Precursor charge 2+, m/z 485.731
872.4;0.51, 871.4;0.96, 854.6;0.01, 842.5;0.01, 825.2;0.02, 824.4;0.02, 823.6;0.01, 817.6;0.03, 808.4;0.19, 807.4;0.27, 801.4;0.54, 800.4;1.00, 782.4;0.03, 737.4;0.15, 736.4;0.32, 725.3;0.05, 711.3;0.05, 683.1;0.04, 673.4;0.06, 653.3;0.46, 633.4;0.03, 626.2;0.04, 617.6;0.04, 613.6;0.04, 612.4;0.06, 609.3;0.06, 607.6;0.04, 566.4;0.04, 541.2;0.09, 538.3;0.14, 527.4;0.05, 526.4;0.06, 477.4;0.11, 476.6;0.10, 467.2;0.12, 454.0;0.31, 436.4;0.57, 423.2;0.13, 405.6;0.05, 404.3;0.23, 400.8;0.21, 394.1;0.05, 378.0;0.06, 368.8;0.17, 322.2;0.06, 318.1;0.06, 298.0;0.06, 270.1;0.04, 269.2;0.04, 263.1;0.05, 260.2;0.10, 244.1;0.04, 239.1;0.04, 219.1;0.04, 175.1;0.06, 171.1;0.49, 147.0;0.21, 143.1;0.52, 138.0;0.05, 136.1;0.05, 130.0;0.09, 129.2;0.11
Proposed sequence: VAM(ox)DDYLK
Assignment confidence: 99%
Modified residues: oxidation on M3 | Molecular formula: C42H67N9O15S | Calculated monoisotopic mass: 969.4477 Da | Share of listed intensity explained: 65% | Bond coverage: 7 of 7 | Stretches of unproven order: none
Peak labels: y1 = 147.0; y2 = 260.2; y3 = 423.2; y4 = 538.3; y5 = 653.3; y6 = 800.4; y6 2+ = 400.8; y7 = 871.4; y7 2+ = 436.4; b2 = 171.1; b3 = 318.1; b6 = 711.3; b7 = 824.4; y1-H2O = 129.2; y6-H2O = 782.4; a2 = 143.1; p-H2O 2+ = 476.6; immonium Y = 136.1; y6 M+1 = 801.4; y7 M+1 = 872.4

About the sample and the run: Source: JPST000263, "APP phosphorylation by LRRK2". In terms of species, the sample is from Homo sapiens. Recombinant full-length wild-type LRRK2 incubated with recombinant APP751 in kinase buffer; SDS-PAGE, in-gel digestion; LC-MS/MS on Orbitrap Fusion; Mascot search against human database. Sample details: material: recombinant APP751 protein, in vitro kinase reaction; treatment: LRRK2 wild-type full-length kinase assay; extract: in-gel digest (SDS-PAGE). enzyme=trypsin. The spectra were recorded on Orbitrap Fusion. The fragment scans are low resolution (about ±0.5 m/z).